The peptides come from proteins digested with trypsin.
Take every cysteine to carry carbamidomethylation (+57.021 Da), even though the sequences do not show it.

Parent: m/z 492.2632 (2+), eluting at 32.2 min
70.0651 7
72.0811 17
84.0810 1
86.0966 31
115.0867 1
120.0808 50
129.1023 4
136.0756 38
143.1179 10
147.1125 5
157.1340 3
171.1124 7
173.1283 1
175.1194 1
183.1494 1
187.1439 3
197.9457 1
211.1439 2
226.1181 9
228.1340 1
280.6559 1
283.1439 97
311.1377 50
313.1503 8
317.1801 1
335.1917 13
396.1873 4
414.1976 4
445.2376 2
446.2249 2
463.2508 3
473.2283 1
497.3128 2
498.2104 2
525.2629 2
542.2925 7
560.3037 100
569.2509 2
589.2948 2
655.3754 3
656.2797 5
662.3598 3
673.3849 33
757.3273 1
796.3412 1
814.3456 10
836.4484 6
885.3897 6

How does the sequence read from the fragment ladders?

The precursor's neutral mass is 982.512 Da, given m/z 492.2632 and charge 2+.

Take water plus a proton (19.018) as the start and read the y series from the C-terminus:
y1 147.1125: +128.0947 = K
y3 335.1917: +188.0792 = maybe G + M, or S + T; order not shown
y4 463.2508: +128.0591 = Q
y5 560.3037: +97.0529 = P
y6 673.3849: +113.0812 = L/I
y7 836.4484: +163.0635 = Y
Taking the last y ion from MH+ leaves 147.07 = F

Reading, N- to C-terminus: FYLPQ[gap 188.0792]K (unresolved stretches are given as masses). L is written for L/I.

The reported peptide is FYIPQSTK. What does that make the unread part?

Gap 188.0792 -> ST (188.080)
The peptide's calculated mass is 982.512 Da.

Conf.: 99%
Identified fragments:
147.11 → y1
335.19 → y3
463.25 → y4
560.30 → y5
280.66 → y5^2+
673.38 → y6
836.45 → y7
311.14 → b2
129.10 → y1-H2O
317.18 → y3-H2O
445.24 → y4-H2O
446.22 → y4-NH3
542.29 → y5-H2O
655.38 → y6-H2O
283.14 → a2
183.15 → int IP-CO
211.14 → int IP
226.12 → int PQ
313.15 → int PQS
414.20 → int PQST
70.07 → imm P
84.08 → imm K-NH3
86.10 → imm L/I
120.08 → imm F
136.08 → imm Y